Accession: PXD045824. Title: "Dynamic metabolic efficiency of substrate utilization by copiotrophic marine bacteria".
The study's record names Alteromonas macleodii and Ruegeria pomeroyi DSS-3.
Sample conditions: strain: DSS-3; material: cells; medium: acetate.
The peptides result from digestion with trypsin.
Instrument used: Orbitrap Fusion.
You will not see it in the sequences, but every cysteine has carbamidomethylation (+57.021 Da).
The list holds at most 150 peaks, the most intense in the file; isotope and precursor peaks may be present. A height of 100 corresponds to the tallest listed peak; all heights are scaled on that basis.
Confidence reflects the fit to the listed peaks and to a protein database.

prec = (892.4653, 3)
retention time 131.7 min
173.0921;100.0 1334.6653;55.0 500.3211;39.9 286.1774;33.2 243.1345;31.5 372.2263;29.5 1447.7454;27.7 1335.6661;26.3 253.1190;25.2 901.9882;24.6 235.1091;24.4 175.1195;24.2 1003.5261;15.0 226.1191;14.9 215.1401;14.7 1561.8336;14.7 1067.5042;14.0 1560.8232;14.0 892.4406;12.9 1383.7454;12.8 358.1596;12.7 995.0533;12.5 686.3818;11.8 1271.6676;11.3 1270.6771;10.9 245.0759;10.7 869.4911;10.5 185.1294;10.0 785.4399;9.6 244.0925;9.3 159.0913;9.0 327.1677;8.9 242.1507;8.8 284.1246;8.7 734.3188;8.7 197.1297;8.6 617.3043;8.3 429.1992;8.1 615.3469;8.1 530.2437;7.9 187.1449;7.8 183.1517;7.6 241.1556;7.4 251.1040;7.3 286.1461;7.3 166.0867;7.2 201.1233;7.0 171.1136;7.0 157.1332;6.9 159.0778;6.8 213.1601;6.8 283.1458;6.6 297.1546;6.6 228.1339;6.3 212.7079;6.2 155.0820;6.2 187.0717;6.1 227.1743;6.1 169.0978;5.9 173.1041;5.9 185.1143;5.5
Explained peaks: {"173.0921": "b2", "1334.6653": "y12", "500.3211": "y4", "286.1774": "b3", "243.1345": "int. LE", "372.2263": "y3", "1447.7454": "y13", "1335.6661": "y12 M+1", "1003.5261": "y9", "226.1191": "int. PQ", "215.1401": "int. IT", "1561.8336": "y14 M+1", "1560.8232": "y14", "1383.7454": "y13-CH4SO", "358.1596": "int. LED", "686.3818": "y6", "245.0759": "int. ED", "185.1294": "int. AL", "785.4399": "y7", "242.1507": "y4-NH3^2", "197.1297": "int. IT-H2O", "617.3043": "y11^2", "429.1992": "int. ALED", "615.3469": "y5", "530.2437": "b5", "187.1449": "int. IT-CO", "171.1136": "int. VA", "157.1332": "int. AL-CO", "159.0778": "int. AS", "228.1339": "int. VAG", "155.0820": "b2-H2O", "187.0717": "int. DA", "227.1743": "int. LL"}
Likeliest peptide: TALEDASSVAGLLITTEAM[+15.9949]VADKPQK
Match probability: 0.99
Lower-ranked matches: nothing close
Modifications: oxidation on M19
Precursor mass error: +0.2 ppm
Share of listed intensity explained: 66%
Organism: Ruegeria pomeroyi
Observed mass: 2674.374 Da
Stretches of unproven order: T1-A2, E4-D5, A6-L12, T16-E17, A18-M19, P24-K26